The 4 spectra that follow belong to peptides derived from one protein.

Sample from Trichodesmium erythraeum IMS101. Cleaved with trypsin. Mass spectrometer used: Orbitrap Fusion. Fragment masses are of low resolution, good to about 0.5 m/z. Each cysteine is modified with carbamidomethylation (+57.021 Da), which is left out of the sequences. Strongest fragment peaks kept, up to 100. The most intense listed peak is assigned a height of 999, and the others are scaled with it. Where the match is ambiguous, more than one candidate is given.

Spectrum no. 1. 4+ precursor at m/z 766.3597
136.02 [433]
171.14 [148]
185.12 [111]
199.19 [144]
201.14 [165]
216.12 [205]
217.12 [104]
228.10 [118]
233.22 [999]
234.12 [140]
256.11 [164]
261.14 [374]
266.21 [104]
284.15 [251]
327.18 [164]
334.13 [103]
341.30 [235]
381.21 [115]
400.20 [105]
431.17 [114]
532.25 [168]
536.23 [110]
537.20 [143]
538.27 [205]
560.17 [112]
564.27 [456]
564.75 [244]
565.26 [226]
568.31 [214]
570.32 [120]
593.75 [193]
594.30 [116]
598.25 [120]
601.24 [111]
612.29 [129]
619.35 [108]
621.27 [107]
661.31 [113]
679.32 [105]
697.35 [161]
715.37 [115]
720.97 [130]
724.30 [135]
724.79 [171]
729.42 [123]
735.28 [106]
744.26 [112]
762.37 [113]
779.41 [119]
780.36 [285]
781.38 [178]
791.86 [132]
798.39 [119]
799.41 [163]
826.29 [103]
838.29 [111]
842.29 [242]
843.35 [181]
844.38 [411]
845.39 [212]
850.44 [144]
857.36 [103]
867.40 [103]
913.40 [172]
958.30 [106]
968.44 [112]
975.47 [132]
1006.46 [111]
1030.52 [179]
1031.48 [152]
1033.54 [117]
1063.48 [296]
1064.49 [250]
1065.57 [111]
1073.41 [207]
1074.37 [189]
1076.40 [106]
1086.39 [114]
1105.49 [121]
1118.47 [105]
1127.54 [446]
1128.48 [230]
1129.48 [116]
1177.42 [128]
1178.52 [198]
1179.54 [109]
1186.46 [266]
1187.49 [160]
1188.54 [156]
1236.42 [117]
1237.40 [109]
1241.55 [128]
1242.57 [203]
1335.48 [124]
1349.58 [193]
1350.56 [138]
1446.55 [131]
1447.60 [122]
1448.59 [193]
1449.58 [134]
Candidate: FLLCAPDHYDVDYVINPWM(ox)EGNIHK [very high]
Peak assignments: 136.02 [imm(Y)], 233.22 [a2], 261.14 [b2], 284.15 [y2], 564.27 [y9++], 568.31 [y5], 679.32 [y6-H2O], 697.35 [y6], 724.30 [b12++], 799.41 [b7-H2O], 844.38 [y7], 845.39 [y7 M+1], 968.44 [b16++], 1030.52 [y8], 1127.54 [y9], 1128.48 [y9 M+1], 1241.55 [y10], 1446.55 [b12], 1447.60 [b12 M+1]

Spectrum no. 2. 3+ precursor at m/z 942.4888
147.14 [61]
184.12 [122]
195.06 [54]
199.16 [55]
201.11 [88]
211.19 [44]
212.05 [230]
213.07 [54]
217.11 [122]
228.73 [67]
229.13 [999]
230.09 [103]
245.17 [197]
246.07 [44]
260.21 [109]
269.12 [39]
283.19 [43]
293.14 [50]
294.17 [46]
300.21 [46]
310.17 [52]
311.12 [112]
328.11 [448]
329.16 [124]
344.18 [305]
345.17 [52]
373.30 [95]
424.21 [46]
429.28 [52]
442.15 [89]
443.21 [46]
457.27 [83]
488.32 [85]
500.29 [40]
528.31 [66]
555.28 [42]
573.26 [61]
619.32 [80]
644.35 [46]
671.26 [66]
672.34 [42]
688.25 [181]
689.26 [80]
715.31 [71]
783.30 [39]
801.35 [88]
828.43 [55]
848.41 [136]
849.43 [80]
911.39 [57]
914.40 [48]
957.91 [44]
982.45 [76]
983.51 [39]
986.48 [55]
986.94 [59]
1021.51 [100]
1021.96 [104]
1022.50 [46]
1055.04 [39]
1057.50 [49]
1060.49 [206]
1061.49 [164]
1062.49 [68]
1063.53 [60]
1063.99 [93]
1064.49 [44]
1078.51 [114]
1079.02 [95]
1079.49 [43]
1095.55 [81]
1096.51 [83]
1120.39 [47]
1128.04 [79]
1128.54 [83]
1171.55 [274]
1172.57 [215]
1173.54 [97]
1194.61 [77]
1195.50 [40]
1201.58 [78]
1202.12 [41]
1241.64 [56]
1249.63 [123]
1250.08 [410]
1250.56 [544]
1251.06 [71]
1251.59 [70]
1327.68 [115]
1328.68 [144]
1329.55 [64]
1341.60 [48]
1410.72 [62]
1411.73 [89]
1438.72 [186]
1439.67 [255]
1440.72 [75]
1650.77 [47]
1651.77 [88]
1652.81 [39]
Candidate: NNVPFVLAGSIRDDGPLPDTQMDLIK [very high]
Peak assignments: 147.14 [y1], 201.11 [a2], 212.05 [b2-NH3], 229.13 [b2], 260.21 [y2], 300.21 [a3], 311.12 [b3-NH3], 328.11 [b3], 373.30 [y3], 488.32 [y4], 555.28 [b5-NH3], 619.32 [y5], 671.26 [b6], 801.35 [y22+++], 848.41 [y7], 849.43 [y7 M+1], 982.45 [b10-NH3], 983.51 [b10-NH3 M+1], 1021.96 [y19++], 1060.49 [y9], 1061.49 [y9 M+1], 1078.51 [y20++], 1250.08 [y23++], 1250.56 [b12-H2O], 1327.68 [y12]

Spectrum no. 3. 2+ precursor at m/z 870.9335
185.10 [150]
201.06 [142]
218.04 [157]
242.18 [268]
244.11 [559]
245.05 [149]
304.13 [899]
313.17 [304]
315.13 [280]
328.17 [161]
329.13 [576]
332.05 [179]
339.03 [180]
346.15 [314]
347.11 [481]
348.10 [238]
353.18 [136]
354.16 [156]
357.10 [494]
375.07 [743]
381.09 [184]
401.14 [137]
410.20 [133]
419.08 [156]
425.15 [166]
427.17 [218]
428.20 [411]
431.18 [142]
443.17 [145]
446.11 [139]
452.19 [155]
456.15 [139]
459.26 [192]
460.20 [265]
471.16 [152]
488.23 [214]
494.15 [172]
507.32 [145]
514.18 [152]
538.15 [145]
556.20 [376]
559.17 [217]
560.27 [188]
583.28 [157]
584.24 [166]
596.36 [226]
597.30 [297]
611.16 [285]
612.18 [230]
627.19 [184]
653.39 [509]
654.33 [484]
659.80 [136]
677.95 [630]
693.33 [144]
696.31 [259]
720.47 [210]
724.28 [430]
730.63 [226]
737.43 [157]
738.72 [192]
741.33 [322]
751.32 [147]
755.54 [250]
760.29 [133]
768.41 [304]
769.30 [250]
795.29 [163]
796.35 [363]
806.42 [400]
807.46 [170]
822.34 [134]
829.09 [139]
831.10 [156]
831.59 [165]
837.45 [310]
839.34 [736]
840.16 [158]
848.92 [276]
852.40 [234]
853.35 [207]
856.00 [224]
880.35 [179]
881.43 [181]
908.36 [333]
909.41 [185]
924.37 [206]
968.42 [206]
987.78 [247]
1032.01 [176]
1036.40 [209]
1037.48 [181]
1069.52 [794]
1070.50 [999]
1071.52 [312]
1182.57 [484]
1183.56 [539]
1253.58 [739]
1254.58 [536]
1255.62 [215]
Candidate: MDGAIAITEADGHIQAK [very high]
Peak assignments: 201.06 [y2-NH3], 218.04 [y2], 304.13 [b3], 328.17 [y3-H2O], 346.15 [y3], 347.11 [a4], 357.10 [b4-H2O], 375.07 [b4], 459.26 [y4], 460.20 [a5], 488.23 [b5], 559.17 [b6], 596.36 [y5], 653.39 [y6], 751.32 [y7-NH3], 768.41 [y7], 822.34 [y8-NH3], 839.34 [y8], 840.16 [y8 M+1], 968.42 [y9], 1069.52 [y10], 1182.57 [y11], 1253.58 [y12], 1254.58 [y12 M+1]

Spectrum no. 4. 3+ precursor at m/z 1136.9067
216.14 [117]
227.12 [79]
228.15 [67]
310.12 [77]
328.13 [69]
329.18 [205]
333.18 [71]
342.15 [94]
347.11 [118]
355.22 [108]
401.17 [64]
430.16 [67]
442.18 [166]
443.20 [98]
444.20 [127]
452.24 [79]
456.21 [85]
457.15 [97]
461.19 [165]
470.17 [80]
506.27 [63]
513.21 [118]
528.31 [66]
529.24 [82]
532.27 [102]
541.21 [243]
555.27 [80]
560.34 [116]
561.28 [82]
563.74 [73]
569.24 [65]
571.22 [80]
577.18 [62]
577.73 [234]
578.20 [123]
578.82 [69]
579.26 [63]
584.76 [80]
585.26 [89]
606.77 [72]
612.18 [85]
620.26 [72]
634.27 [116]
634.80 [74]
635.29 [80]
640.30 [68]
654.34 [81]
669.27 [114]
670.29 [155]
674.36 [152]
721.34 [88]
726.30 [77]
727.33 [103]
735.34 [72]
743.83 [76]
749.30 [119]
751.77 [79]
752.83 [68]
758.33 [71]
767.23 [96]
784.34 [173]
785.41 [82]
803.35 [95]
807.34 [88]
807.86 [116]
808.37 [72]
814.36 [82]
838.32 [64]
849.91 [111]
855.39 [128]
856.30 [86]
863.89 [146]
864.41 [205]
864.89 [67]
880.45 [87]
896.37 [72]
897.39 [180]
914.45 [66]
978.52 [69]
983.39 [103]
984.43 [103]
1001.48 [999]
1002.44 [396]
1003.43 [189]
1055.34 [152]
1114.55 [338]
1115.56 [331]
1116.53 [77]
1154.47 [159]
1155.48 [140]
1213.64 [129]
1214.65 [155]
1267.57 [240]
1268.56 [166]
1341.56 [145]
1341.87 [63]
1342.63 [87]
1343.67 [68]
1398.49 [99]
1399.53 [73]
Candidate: VSAPSHGIM(ox)EEIMSQLIDIGAVIPTENVQDAK [very high]
Peak assignments: 333.18 [y3], 355.22 [b4], 442.18 [b5], 444.20 [y4-NH3], 461.19 [y4], 513.21 [b10++], 560.34 [y5], 577.73 [b11++], 634.27 [b12++], 674.36 [y6], 721.34 [a8], 749.30 [b8], 803.35 [y7], 807.34 [b15++], 864.41 [b16++], 896.37 [b9], 1001.48 [y9], 1002.44 [y9 M+1], 1114.55 [y10], 1154.47 [b11], 1155.48 [b11 M+1], 1213.64 [y11], 1267.57 [b12], 1268.56 [b12 M+1], 1341.56 [y13], 1398.49 [b13], 1399.53 [b13 M+1]

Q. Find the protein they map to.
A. ornithine cyclodeaminase (Tery_4659, Q10VU6).

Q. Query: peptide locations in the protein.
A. FLLCAPDHYDVDYVINPWMEGNIHK (7-31), VSAPSHGIMEEIMSQLIDIGAVIPTENVQDAK (335-366), MDGAIAITEADGHIQAK (404-420), NNVPFVLAGSIRDDGPLPDTQMDLIK (590-615).

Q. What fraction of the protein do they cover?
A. Of 703 residues, they cover 100 (14%).